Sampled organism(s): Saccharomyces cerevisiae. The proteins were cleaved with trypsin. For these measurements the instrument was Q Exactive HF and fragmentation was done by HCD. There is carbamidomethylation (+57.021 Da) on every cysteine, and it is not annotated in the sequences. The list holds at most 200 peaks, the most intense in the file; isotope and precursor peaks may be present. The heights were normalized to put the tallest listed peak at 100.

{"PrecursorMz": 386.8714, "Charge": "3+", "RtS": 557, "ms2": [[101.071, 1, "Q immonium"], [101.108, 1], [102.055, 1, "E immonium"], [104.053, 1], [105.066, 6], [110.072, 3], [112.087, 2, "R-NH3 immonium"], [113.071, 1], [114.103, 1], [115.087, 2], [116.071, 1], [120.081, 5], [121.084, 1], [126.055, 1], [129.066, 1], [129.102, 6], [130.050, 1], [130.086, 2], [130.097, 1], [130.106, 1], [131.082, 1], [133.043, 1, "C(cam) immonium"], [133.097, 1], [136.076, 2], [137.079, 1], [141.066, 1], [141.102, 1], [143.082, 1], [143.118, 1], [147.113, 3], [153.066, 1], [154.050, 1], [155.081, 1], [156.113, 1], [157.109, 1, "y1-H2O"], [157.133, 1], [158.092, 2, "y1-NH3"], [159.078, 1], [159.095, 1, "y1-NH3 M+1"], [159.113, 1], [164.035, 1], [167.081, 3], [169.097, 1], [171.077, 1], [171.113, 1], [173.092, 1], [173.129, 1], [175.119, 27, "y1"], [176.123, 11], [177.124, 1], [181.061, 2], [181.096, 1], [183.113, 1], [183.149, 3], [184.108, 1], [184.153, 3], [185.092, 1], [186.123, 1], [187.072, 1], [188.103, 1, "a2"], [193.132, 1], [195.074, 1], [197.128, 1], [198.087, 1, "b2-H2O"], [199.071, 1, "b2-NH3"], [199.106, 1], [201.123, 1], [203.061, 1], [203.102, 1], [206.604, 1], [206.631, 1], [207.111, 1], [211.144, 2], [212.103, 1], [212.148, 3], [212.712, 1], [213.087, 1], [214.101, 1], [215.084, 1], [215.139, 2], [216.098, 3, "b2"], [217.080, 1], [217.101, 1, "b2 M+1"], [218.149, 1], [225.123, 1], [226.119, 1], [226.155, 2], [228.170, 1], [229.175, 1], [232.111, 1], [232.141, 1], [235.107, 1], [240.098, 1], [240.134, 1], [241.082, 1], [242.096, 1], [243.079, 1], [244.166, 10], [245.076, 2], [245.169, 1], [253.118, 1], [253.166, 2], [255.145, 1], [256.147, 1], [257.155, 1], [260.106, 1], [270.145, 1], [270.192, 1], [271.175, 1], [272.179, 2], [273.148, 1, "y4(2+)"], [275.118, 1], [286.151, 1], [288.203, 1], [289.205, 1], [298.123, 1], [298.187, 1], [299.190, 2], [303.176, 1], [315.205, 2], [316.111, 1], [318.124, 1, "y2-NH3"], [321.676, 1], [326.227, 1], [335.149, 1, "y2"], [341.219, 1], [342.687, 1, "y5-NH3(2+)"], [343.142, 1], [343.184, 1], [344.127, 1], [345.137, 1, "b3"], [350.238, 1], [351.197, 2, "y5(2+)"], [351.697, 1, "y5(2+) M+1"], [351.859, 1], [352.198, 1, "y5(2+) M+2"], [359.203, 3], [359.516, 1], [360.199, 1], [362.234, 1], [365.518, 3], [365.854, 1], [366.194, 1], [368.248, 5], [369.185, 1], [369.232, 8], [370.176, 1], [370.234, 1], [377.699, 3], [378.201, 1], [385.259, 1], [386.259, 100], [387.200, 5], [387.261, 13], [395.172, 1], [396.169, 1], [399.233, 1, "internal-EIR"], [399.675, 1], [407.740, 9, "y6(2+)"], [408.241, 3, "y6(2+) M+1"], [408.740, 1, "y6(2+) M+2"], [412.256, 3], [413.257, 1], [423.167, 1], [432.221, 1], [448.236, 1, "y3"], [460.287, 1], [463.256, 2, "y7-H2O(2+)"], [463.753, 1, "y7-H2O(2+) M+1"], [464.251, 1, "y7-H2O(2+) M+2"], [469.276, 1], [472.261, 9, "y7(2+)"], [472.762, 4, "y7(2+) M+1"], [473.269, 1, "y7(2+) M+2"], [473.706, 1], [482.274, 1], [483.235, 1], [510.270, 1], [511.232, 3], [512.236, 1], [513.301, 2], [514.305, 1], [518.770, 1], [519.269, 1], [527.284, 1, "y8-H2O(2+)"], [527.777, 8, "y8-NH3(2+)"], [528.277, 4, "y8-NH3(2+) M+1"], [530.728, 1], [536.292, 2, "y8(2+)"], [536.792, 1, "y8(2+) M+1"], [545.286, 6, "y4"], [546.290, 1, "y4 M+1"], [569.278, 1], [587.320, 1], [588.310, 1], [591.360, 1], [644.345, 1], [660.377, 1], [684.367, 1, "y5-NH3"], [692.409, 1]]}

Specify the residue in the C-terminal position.
Arginine (R).

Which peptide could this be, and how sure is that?
* SQEIRPICR | 99%

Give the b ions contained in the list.
b2 and b3.

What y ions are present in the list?
y1, y2, y3, y4, y5, y6, y7 and y8.

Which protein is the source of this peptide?
ATP-dependent RNA helicase SUB2 (SUB2, Q07478), residues 251 to 259.

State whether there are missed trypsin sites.
It has none.